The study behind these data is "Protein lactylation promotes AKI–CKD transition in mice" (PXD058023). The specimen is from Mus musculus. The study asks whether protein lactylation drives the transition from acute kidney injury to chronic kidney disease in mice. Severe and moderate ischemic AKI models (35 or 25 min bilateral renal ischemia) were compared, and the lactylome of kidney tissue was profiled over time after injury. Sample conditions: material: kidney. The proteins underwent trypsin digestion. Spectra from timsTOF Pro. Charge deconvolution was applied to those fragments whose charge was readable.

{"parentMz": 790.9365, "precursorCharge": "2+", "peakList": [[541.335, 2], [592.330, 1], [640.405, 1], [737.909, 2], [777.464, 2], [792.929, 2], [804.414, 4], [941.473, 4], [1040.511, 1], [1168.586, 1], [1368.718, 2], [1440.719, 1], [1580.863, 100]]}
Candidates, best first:
* VLK[Lactyl]QVHPDTGISSK (prob. 0.40)
Fragment ions:
541.34 → b4
592.33 → y6
640.41 → b5
777.46 → b6
804.41 → y8
941.47 → y9
1368.72 → y12
1580.86 → p